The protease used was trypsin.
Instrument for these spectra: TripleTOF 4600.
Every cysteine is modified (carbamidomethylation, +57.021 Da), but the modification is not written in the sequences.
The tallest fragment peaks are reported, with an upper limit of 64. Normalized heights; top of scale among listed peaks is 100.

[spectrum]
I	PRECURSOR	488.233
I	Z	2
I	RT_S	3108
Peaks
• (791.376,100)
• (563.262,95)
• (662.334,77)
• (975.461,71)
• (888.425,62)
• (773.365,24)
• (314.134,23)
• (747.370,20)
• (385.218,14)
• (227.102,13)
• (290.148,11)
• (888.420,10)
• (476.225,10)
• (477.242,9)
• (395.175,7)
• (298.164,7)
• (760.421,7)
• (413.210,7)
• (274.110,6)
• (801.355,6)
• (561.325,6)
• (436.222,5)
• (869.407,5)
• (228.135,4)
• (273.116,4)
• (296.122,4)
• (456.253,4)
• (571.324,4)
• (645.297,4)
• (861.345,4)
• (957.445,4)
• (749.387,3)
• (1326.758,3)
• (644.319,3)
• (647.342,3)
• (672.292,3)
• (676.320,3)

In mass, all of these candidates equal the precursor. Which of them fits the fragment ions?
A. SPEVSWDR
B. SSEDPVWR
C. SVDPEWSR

It's A: SPEVSWDR.

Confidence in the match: confident, 99%
Fragment annotation:
| m/z | ion |
|---|---|
| 290.148 | y2 |
| 476.225 | y3 |
| 563.262 | y4 |
| 662.334 | y5 |
| 791.376 | y6 |
| 888.420 | y7 |
| 314.134 | b3 |
| 413.210 | b4 |
| 801.355 | b7 |
| 273.116 | y2-NH3 |
| 644.319 | y5-H2O |
| 645.297 | y5-NH3 |
| 773.365 | y6-H2O |
| 296.122 | b3-H2O |
| 975.461 | precursor |